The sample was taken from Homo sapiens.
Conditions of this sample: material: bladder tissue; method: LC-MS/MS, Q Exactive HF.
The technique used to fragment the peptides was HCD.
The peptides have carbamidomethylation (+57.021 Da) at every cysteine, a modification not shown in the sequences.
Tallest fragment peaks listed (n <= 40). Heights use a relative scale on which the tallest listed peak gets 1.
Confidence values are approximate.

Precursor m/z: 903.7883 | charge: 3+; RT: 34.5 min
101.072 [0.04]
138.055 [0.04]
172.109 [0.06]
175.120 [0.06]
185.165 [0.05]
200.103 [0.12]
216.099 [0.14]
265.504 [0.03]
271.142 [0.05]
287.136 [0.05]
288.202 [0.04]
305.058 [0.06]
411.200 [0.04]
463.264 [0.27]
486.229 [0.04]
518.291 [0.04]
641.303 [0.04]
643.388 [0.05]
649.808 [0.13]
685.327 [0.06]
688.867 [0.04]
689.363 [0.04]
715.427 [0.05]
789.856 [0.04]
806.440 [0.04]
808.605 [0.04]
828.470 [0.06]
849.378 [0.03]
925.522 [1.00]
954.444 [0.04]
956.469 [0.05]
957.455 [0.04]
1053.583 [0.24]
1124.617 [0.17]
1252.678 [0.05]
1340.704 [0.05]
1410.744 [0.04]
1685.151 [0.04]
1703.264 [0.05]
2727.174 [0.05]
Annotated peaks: y1 175.120, y2 288.202, y5 643.388, y7 828.470, y8 925.522, y8^2 463.264, y9 1053.583, y10 1124.617, y11 1252.678, y13 1410.744, b2 200.103, b3 271.142, a1 101.072, a2 172.109, internal-NT 216.099, internal-NTA 287.136, internal-QPGQ 411.200
Peptide: QAAAAANNTASQQAASQAQPGQQQVLR via the M+1 peak - 0.90
PTMs: none | Calculated monoisotopic mass: 2707.3386 Da | Source protein: Pumilio homolog 2 (PUM2, Q8TB72) | Measured neutral mass: 2708.343 Da (M+1 peak) | Order not fixed by the main ion series: Q1-A2, A4-A14, A15-S16, G21-Q22, Q23-V25